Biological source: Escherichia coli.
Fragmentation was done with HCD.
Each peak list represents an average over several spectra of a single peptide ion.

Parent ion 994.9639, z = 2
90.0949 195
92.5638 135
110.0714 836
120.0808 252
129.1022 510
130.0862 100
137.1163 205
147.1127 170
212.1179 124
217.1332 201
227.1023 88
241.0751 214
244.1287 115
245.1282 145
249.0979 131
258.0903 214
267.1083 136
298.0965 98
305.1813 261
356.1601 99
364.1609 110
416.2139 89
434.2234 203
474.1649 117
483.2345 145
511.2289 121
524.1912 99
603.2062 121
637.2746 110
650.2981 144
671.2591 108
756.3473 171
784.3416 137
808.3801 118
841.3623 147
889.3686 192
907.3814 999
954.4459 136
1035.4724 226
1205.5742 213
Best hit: FPEHCGIGIKPC[Carbamidomethyl]SEEGTK
Probability correct: 99%
PTMs: carbamidomethylation on C12 | Chemical formula: C85H133N23O28S2 | Theoretical neutral mass: 1987.9132 Da | Explained intensity: 90% | Protein: Isocitrate dehydrogenase [NADP] (icd, P08200)
Fragment assignments:
90.0949 195 none
92.5638 135 none
110.0714 836 imm(H)
120.0808 252 imm(F)
129.1022 510 y1-H2O
130.0862 100 y1-NH3
137.1163 205 none
147.1127 170 y1
212.1179 124 none
217.1332 201 a2
227.1023 88 internal-PE
241.0751 214 internal-HC
244.1287 115 none
245.1282 145 b2
249.0979 131 internal-EH-H2O
258.0903 214 internal-PC[Carbamidomethyl]
267.1083 136 internal-EH
298.0965 98 internal-HCG
305.1813 261 y3
356.1601 99 b3-H2O
364.1609 110 internal-PEH
416.2139 89 y4-H2O
434.2234 203 y4
474.1649 117 internal-PC[Carbamidomethyl]SE
483.2345 145 a4
511.2289 121 b4
524.1912 99 internal-PEHCG
603.2062 121 internal-PC[Carbamidomethyl]SEE
637.2746 110 internal-PEHCGI
650.2981 144 y6
671.2591 108 b6
756.3473 171 a7
784.3416 137 b7
808.3801 118 y15++
841.3623 147 b8
889.3686 192 y8-H2O
907.3814 999 y8
954.4459 136 b9
1035.4724 226 y9
1205.5742 213 y11